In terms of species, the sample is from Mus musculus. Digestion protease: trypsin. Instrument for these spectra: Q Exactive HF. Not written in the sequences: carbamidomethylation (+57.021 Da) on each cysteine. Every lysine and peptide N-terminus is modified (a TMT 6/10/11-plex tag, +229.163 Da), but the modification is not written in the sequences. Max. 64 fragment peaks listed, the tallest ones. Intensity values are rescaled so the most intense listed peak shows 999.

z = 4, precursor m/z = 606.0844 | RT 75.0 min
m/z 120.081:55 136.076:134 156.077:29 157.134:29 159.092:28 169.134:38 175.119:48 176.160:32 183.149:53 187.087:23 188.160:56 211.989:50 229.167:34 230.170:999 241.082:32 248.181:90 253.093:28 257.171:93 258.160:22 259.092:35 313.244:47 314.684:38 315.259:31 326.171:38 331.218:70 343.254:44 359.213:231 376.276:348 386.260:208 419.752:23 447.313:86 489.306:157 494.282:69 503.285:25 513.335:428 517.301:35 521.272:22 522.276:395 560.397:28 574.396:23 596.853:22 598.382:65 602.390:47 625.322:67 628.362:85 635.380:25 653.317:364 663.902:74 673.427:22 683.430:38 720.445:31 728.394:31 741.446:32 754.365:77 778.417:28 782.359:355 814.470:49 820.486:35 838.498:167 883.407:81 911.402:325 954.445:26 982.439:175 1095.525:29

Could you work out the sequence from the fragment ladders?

Precursor at m/z 606.0844 and 4+, hence neutral mass 2420.308 Da.

y series from the C-terminal end, starting value H2O + H+ (19.018):
y1 376.276: +357.258 = K(+229.16)
y2 513.335: +137.059 = H
y3 628.362: +115.027 = D
y4 741.446: +113.084 = L/I
y5 838.498: +97.052 = P
From: last y ion; to: whole peptide (MH+); difference: 1582.82 = a gap, not read here

The b series is read from the N-terminus and starts from a proton (1.007):
b1 359.213: +358.206 = E with the terminal +229.16
b2 522.276: +163.063 = Y
b3 653.317: +131.041 = M
b4 782.359: +129.042 = E
b5 911.402: +129.043 = E
b6 982.439: +71.037 = A
b7 1095.525: +113.086 = L/I

Given the precursor mass, the b ion at 1095.525 and the y ion at 838.498 break bonds that are 488.30 apart: perhaps K(+229.16) + M (order unknown)

Sequence with mass gaps: EYMEEAL[488.30 Da]PLDHK. Each L may be isoleucine.

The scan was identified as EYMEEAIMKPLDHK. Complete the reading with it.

488.30: MK[+229.1629], 488.298 by calculation
Whole peptide: calculated 2420.305 Da, measured 2420.308.

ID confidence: 0.99
Assignments:
m/z 230.170: intact tag
m/z 513.335: y2
m/z 522.276: b2
m/z 653.317: b3
m/z 782.359: b4
m/z 376.276: y1
m/z 911.402: b5
m/z 359.213: b1
m/z 982.439: b6
m/z 838.498: y5
m/z 489.306: internal MK
m/z 136.076: imm(Y)
m/z 257.171: y2^2
m/z 628.362: y3
m/z 883.407: a5
m/z 754.365: a4
m/z 663.902: y7^2
m/z 331.218: a1
m/z 494.282: a2
m/z 625.322: a3
m/z 598.382: y6^2
m/z 602.390: internal IMK
m/z 326.171: internal PLD
m/z 314.684: y3^2
m/z 683.430: internal KPLD
m/z 259.092: internal EE
m/z 820.486: y10^2
m/z 741.446: y4
m/z 241.082: internal EE-H2O
m/z 720.445: y8^2
m/z 1095.525: b7
m/z 253.093: internal DH
m/z 954.445: a6
m/z 419.752: y5^2
m/z 673.427: internal AIMK